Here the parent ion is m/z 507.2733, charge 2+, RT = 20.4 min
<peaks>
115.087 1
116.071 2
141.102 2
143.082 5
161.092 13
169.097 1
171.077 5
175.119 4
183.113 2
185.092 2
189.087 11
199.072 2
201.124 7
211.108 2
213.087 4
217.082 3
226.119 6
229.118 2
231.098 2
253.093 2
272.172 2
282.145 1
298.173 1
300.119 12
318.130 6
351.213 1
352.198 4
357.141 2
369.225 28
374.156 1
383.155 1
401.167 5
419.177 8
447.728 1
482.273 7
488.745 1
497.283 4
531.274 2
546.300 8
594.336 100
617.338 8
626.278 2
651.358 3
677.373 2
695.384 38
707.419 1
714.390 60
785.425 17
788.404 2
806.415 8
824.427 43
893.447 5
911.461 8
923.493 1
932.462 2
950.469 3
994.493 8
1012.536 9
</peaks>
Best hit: EVAPAGSQVR
ID confidence: 98%
Modifications: none
Formula: C42H72N14O15
Calculated mass: 1012.5302 Da
Precursor error: +1.9 ppm
Intensity explained: 23%
Bonds covered: 5 of 9
Protein match: Obscurin-like protein 1 (OBSL1, O75147)
Species: Homo sapiens
Precursor neutral mass: 1012.532 Da
Fragment annotation:
m/z 175.119: y1
m/z 201.124: a2
m/z 211.108: b2-H2O
m/z 226.119: internal-PAG
m/z 229.118: b2
m/z 282.145: b3-H2O
m/z 546.300: y5
m/z 617.338: y6
m/z 714.390: y7
m/z 785.425: y8
Probably mixed in: TSETPQPPR [z=2] - b2 189.087, y2 272.172, b3 318.130, y3 369.225, b4 419.177, y4 497.283, y5 594.336, y6 695.384, y7 824.427, y8 911.461

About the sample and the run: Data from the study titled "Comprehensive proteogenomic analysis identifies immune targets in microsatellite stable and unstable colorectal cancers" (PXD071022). Sample from Homo sapiens. Conditions of this sample: material: primary tumor tissue (colon); clinical group: colorectal adenocarcinoma; extract: HLA class I peptides (W6/32 immunoprecipitation). No protease was used to prepare these peptides. The instrument was Orbitrap Ascend.